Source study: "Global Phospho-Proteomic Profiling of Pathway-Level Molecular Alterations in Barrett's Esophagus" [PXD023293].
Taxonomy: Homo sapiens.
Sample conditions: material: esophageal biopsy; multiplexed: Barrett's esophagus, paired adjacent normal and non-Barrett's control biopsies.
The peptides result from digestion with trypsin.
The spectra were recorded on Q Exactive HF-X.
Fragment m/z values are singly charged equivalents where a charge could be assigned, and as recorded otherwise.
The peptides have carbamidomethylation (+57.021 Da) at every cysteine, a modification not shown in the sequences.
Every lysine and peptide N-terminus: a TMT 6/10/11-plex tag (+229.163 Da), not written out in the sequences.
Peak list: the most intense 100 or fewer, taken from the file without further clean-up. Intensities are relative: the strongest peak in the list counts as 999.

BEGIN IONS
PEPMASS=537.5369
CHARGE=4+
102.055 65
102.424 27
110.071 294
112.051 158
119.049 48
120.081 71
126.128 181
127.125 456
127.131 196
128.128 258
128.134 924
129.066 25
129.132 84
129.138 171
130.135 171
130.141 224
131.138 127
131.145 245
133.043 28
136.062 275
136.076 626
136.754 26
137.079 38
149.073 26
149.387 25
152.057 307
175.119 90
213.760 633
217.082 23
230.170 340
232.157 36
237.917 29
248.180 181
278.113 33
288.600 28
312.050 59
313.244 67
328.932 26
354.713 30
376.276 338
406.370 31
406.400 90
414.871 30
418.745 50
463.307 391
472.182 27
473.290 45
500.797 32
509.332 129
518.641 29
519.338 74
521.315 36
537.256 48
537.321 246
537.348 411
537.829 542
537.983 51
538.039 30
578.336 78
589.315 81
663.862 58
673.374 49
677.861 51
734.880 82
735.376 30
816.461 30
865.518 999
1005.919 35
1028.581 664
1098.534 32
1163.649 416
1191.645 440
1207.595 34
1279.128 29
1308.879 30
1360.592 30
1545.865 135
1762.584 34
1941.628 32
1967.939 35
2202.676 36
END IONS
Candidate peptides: {"KYDYYYNTDSK": "99%"}
Chemical formula: C91[13C]12H150N17[15N]3O29; Bonds covered: 8 of 10; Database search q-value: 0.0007; Source protein: Ras GTPase-activating-like protein IQGAP2 (IQGAP2, Q13576); Protein positions: 608-618; Taxon: Homo sapiens; Order not fixed by the main ion series: K1-D3
Matched peaks: 376.276 (y1), 463.307 (y2), 232.157 (y2(2+)), 578.336 (y3), 865.518 (b3), 1028.581 (b4), 1191.645 (b5), 677.861 (b6(2+)), 734.880 (b7(2+)), 1163.649 (a5), 217.082 (internal-TD), 278.113 (internal-YN), 136.076 (immonium Y), 230.170 (whole tag), 126.128 (reporter ion), 127.125 (reporter ion), 127.131 (reporter ion), 128.128 (reporter ion), 128.134 (reporter ion), 129.132 (reporter ion), 129.138 (reporter ion), 130.135 (reporter ion), 130.141 (reporter ion), 131.138 (reporter ion), 131.145 (reporter ion), 137.079 (immonium Y isotope), 735.376 (b7(2+) isotope)